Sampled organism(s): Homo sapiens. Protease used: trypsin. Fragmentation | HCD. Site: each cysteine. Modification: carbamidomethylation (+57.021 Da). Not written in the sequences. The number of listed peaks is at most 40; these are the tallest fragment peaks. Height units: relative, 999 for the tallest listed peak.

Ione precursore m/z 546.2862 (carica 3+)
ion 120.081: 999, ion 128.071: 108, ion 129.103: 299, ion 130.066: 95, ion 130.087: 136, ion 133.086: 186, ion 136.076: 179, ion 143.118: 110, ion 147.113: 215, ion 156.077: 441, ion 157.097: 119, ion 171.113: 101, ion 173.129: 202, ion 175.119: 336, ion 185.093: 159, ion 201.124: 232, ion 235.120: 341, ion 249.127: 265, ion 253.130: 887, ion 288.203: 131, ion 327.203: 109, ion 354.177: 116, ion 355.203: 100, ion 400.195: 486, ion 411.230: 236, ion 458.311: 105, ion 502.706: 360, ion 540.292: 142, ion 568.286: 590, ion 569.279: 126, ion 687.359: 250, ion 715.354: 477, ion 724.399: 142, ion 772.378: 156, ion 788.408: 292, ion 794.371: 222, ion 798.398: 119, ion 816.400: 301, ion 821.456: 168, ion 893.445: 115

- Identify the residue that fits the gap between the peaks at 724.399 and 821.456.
  Between the peaks lies a gap of 97.057, matching proline (P), for which the residue mass is 97.053.

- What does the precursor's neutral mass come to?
  Take the m/z, subtract 1.00728, multiply what remains by 3, and you get 1635.837 Da.

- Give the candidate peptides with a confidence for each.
  RDQPAFTPSGILTPH, probability 0.99

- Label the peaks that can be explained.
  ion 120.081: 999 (Imm-F), ion 128.071: 108 (unassigned), ion 129.103: 299 (unassigned), ion 130.066: 95 (unassigned), ion 130.087: 136 (unassigned), ion 133.086: 186 (unassigned), ion 136.076: 179 (unassigned), ion 143.118: 110 (GI-CO internal), ion 147.113: 215 (unassigned), ion 156.077: 441 (y1), ion 157.097: 119 (PS-CO internal), ion 171.113: 101 (GI internal), ion 173.129: 202 (unassigned), ion 175.119: 336 (unassigned), ion 185.093: 159 (PS internal), ion 201.124: 232 (unassigned), ion 235.120: 341 (y2-H2O), ion 249.127: 265 (b4++), ion 253.130: 887 (y2), ion 288.203: 131 (unassigned), ion 327.203: 109 (unassigned), ion 354.177: 116 (y3), ion 355.203: 100 (unassigned), ion 400.195: 486 (b3), ion 411.230: 236 (y8++), ion 458.311: 105 (unassigned), ion 502.706: 360 (unassigned), ion 540.292: 142 (a5), ion 568.286: 590 (b5), ion 569.279: 126 (unassigned), ion 687.359: 250 (a6), ion 715.354: 477 (b6), ion 724.399: 142 (y7), ion 772.378: 156 (unassigned), ion 788.408: 292 (a7), ion 794.371: 222 (unassigned), ion 798.398: 119 (b7-H2O), ion 816.400: 301 (b7), ion 821.456: 168 (y8), ion 893.445: 115 (unassigned)

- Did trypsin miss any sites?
  The missed-cleavage count is 1, with no cut after R1.

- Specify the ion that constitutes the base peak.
  m/z 120.081 is Imm-F: the immonium ion of phenylalanine.